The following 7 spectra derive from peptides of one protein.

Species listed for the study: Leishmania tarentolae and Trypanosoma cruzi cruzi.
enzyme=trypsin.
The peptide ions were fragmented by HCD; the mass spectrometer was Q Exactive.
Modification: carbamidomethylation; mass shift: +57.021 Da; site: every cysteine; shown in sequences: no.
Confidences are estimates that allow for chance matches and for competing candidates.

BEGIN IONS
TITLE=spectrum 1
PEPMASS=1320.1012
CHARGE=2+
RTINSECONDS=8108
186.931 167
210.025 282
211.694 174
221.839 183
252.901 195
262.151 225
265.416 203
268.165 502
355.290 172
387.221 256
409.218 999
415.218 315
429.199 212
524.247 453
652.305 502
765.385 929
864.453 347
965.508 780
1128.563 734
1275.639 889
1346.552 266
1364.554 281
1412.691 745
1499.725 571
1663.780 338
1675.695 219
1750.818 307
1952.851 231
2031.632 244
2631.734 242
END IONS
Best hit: ATLEADSSDSYSHFYTVLQDFSR
Match confidence: 0.99
Other possibilities: none found
Peak annotations: 262.151 is y2; 268.165 is b3-H2O; 387.221 is a4; 409.218 is y3; 415.218 is b4; 429.199 is int(LEAD); 524.247 is y4; 652.305 is y5; 765.385 is y6; 864.453 is y7; 965.508 is y8; 1128.563 is y9; 1275.639 is y10; 1346.552 is b13-H2O; 1364.554 is b13; 1412.691 is y11; 1499.725 is y12

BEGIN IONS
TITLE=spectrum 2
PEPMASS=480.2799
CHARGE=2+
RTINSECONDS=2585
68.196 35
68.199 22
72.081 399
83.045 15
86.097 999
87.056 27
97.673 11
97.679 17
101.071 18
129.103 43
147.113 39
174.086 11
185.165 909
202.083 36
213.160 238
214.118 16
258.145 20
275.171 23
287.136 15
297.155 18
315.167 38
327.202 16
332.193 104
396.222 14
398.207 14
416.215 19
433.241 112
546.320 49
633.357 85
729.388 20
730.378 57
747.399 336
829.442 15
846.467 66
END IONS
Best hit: LVNSLTGQK
Match confidence: 0.99
Other possibilities: none found
Peak annotations: 72.081 is immonium V; 86.097 is immonium L/I; 87.056 is immonium N; 101.071 is immonium Q; 129.103 is y1-H2O; 147.113 is y1; 174.086 is int(NS-CO); 185.165 is a2; 202.083 is int(NS); 213.160 is b2; 214.118 is int(VN); 258.145 is y2-NH3; 275.171 is y2; 287.136 is int(TGQ); 315.167 is y3-NH3; 327.202 is b3; 332.193 is y3; 396.222 is b4-H2O; 416.215 is y4-NH3; 433.241 is y4; 546.320 is y5; 633.357 is y6; 729.388 is y7-H2O; 730.378 is y7-NH3; 747.399 is y7; 829.442 is y8-NH3; 846.467 is y8

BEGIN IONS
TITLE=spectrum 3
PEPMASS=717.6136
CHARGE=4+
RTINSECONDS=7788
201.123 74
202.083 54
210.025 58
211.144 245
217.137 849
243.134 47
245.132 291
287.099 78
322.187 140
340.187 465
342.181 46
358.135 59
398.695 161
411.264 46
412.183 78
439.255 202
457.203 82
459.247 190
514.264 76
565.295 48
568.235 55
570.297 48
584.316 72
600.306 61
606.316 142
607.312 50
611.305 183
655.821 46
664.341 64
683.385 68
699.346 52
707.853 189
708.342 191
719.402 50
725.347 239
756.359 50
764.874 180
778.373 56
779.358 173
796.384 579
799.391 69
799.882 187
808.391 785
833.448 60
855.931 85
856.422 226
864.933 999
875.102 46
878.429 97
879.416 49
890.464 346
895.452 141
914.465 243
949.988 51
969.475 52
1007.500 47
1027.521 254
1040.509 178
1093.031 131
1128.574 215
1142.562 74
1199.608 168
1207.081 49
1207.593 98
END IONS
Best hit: IMPLEVGDNAVLSNSQATHGNLFHFR
Match confidence: 0.99
Other possibilities: none found
Peak annotations: 201.123 is int(LS); 202.083 is int(SN); 211.144 is int(PL); 217.137 is a2; 243.134 is int(LE); 245.132 is b2; 287.099 is int(GDN); 322.187 is y2; 340.187 is int(PLE); 342.181 is b3; 358.135 is int(GDNA); 439.255 is int(PLEV); 459.247 is y3; 514.264 is y8++; 584.316 is b5; 600.306 is y10++; 606.316 is y4; 611.305 is int(PLEVGD); 655.821 is y11-NH3++; 664.341 is y11++; 683.385 is b6; 699.346 is y12-NH3++; 707.853 is y12++; 719.402 is y5; 756.359 is y13-NH3++; 764.874 is y13++; 799.391 is y14-H2O++; 799.882 is y14-NH3++; 808.391 is y14++; 833.448 is y6; 855.931 is y15-H2O++; 856.422 is y15-NH3++; 864.933 is y15++; 875.102 is y24+++; 890.464 is y7; 914.465 is y16++; 949.988 is y17++; 969.475 is b9; 1027.521 is y8; 1040.509 is b10; 1093.031 is y20++; 1128.574 is y9; 1142.562 is y21++; 1199.608 is y10; 1207.081 is y22++; 1207.593 is y22++ isotope

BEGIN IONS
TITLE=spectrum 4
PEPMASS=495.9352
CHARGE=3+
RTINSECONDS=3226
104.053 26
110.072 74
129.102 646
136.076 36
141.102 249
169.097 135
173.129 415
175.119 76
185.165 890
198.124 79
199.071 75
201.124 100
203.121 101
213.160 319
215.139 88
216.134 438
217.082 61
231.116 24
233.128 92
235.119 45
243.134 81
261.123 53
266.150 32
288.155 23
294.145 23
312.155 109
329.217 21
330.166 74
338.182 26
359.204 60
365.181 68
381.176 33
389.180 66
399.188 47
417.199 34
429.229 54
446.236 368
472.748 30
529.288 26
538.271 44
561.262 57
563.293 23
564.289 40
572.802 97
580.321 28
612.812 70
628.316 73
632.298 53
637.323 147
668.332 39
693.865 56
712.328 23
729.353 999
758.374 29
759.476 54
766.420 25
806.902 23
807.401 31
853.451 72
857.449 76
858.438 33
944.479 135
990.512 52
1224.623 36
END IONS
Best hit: VLESLSKPADSPSR
Match confidence: 0.99
Other possibilities: none found
Peak annotations: 141.102 is int(PA-CO); 169.097 is int(PA); 175.119 is y1; 185.165 is a2; 198.124 is int(SK-H2O); 199.071 is int(ES-H2O); 213.160 is b2; 215.139 is int(LE-CO); 216.134 is int(SK); 217.082 is int(ES); 243.134 is int(LE); 288.155 is int(SLS); 312.155 is int(LES-H2O); 329.217 is int(LSK); 330.166 is int(LES); 359.204 is y3; 365.181 is y7++; 417.199 is int(ESLS); 446.236 is y4; 472.748 is y9++; 529.288 is y10++; 561.262 is y5; 564.289 is y11-NH3++; 572.802 is y11++; 628.316 is y12-H2O++; 632.298 is y6; 637.323 is y12++; 693.865 is y13++; 712.328 is y7-NH3; 729.353 is y7; 857.449 is y8; 944.479 is y9
Likely co-fragmented peptide: SLPAPYQPHHSSVNKYR [z=4] - 201.124 is b2; 338.182 is y2; 580.321 is y4; 766.420 is y6; 853.451 is y7; 990.512 is y8; 1224.623 is y10

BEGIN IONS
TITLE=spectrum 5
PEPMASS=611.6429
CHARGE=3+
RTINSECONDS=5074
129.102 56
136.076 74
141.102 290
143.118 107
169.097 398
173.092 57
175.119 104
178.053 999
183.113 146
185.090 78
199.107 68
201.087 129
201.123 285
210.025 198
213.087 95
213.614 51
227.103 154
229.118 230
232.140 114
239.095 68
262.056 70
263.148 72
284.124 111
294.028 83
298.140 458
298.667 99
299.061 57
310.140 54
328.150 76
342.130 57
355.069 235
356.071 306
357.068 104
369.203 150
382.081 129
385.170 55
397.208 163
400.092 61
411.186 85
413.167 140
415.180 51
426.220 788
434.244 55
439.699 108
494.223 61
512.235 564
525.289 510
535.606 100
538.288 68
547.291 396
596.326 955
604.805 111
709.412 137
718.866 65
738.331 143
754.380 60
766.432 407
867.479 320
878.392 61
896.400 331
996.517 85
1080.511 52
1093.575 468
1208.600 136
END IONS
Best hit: IDPAEVDPETGIAVGHGR
Match confidence: 0.99
Other possibilities: none found
Peak annotations: 141.102 is int(PA-CO); 169.097 is int(PA); 173.092 is int(AE-CO); 175.119 is y1; 185.090 is int(DP-CO); 199.107 is int(PE-CO); 201.087 is int(AE); 201.123 is a2; 213.087 is int(DP); 213.614 is y4++; 227.103 is int(PE); 229.118 is b2; 232.140 is y2; 263.148 is y5++; 284.124 is int(DPA); 298.140 is int(PAE); 298.667 is y6++; 310.140 is int(PET-H2O); 328.150 is int(PET); 342.130 is int(DPE); 369.203 is y3; 385.170 is int(PETG); 397.208 is b4; 413.167 is int(DPAE); 415.180 is int(AEVD); 426.220 is y4; 434.244 is y9++; 512.235 is int(PAEVD); 525.289 is y5; 535.606 is y16+++; 538.288 is y11-H2O++; 547.291 is y11++; 596.326 is y6; 604.805 is y12++; 709.412 is y7; 718.866 is y14++; 754.380 is y15++; 766.432 is y8; 867.479 is y9; 996.517 is y10; 1093.575 is y11; 1208.600 is y12

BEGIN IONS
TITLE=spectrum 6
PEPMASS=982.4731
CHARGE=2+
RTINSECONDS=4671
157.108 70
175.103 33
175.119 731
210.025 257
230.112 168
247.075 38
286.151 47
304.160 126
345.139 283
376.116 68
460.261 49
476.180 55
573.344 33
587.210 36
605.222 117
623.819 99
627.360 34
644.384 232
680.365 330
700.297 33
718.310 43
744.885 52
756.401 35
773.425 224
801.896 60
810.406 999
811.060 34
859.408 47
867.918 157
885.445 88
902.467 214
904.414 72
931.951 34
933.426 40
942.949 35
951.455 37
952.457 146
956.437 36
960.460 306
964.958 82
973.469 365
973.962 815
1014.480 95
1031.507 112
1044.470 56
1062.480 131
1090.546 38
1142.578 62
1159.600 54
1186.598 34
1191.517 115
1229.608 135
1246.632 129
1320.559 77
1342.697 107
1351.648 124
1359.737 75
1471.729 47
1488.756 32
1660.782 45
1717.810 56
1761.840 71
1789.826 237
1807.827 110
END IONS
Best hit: TQDMELSKEEEALRER
Match confidence: 0.99
Other possibilities: none found
Peak annotations: 157.108 is y1-H2O; 175.119 is y1; 230.112 is b2; 247.075 is int(DM); 286.151 is y2-H2O; 304.160 is y2; 345.139 is b3; 376.116 is int(DME); 460.261 is y3; 476.180 is b4; 573.344 is y4; 587.210 is b5-H2O; 605.222 is b5; 623.819 is y10++; 627.360 is y5-NH3; 644.384 is y5; 680.365 is y11++; 700.297 is b6-H2O; 718.310 is b6; 744.885 is y12++; 756.401 is y6-NH3; 773.425 is y6; 801.896 is y13-NH3++; 810.406 is y13++; 859.408 is y14-NH3++; 867.918 is y14++; 885.445 is y7-NH3; 902.467 is y7; 931.951 is y15++; 933.426 is b8; 973.469 is prec-H2O++; 973.962 is prec-NH3++; 1014.480 is y8-NH3; 1031.507 is y8; 1044.470 is b9-H2O; 1062.480 is b9; 1142.578 is y9-NH3; 1159.600 is y9; 1191.517 is b10; 1229.608 is y10-NH3; 1246.632 is y10; 1320.559 is b11; 1342.697 is y11-NH3; 1359.737 is y11; 1471.729 is y12-NH3; 1488.756 is y12; 1660.782 is b14; 1717.810 is y14-NH3; 1761.840 is a15; 1789.826 is b15

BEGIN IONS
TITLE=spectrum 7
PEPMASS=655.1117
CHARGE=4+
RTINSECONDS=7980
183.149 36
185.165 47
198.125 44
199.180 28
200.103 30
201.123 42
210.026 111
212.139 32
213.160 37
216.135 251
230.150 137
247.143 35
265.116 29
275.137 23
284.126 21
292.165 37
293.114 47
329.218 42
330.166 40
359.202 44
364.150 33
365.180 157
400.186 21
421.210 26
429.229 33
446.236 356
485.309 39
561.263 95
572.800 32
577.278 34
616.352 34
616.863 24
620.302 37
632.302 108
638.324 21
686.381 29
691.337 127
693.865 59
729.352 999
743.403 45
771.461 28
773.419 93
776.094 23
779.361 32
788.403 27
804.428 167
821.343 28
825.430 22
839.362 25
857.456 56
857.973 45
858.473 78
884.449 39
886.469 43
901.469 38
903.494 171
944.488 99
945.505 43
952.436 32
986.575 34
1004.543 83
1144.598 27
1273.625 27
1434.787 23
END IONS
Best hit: KYEAQALVTKVLESLSKPADSPSR
Match confidence: 0.99
Other possibilities: none found
Peak annotations: 185.165 is int(LV-CO); 198.125 is int(SK-H2O); 200.103 is int(AQ); 201.123 is int(VT); 212.139 is int(TK-H2O); 213.160 is int(LV); 216.135 is int(SK); 230.150 is int(TK); 265.116 is int(YE-CO); 275.137 is b2-NH3; 284.126 is int(PAD); 292.165 is b2; 293.114 is int(YE); 329.218 is int(VTK); 330.166 is int(LES); 359.202 is y3; 364.150 is int(YEA); 365.180 is y7++; 400.186 is int(EAQA); 421.210 is b3; 429.229 is y8++; 446.236 is y4; 561.263 is y5; 572.800 is y11++; 616.352 is b11++; 620.302 is b5; 632.302 is y6; 686.381 is b19+++; 691.337 is b6; 693.865 is y13++; 729.352 is y7; 743.403 is y14++; 776.094 is y22+++; 804.428 is b7; 857.456 is y8; 857.973 is y16++; 858.473 is y16++ isotope; 886.469 is b8-NH3; 903.494 is b8; 944.488 is y9; 1004.543 is b9; 1144.598 is y11; 1273.625 is y12

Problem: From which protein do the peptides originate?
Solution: Ribosomal protein S9 (LtaPh_2314400, A0A640KID9, Leishmania tarentolae).

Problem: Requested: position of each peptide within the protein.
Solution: LVNSLTGQK (18-26), TQDMELSKEEEALRER (46-61), IMPLEVGDNAVLSNSQATHGNLFHFR (62-87), KYEAQALVTKVLESLSKPADSPSR (164-187), VLESLSKPADSPSR (174-187), ATLEADSSDSYSHFYTVLQDFSR (255-277), IDPAEVDPETGIAVGHGR (292-309).

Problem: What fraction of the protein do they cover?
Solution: The covered part amounts to 116 of 441 residues (26%).